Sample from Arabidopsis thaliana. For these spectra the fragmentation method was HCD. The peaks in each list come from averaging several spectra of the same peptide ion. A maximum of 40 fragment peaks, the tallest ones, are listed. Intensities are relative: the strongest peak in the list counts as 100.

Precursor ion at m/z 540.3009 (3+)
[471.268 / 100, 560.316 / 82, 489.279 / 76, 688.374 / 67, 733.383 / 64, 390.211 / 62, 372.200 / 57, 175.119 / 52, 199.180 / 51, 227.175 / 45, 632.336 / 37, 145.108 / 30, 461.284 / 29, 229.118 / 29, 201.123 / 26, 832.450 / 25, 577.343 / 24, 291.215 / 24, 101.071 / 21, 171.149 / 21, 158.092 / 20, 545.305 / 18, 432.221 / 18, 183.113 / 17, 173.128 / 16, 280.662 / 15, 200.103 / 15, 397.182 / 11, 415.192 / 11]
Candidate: [iTRAQ4plex]-ASSVAQVVTSLQER - 99%
Mods: an iTRAQ 4-plex tag on the N-terminus
Molecular formula: C65[13C]3H119N20[15N]O24
Calculated mass: 1617.8808 Da
Intensity explained: 79%
Organism: Arabidopsis thaliana
Order not fixed by the main ion series: A1-S3, Q12-E13
Peaks accounted for:
b4-H2O: 471.27
b5: 560.32
b4: 489.28
b6: 688.37
y6: 733.38
b3: 390.21
b3-H2O: 372.20
y1: 175.12
y5: 632.34
cleaved tag: 145.11
a4: 461.28
internal-VT: 201.12
y7: 832.45
imm. Q: 101.07
y1-NH3: 158.09
y4: 545.31
y3: 432.22
internal-VT-H2O: 183.11
internal-VT-CO: 173.13
internal-AQ: 200.10
y3-NH3: 415.19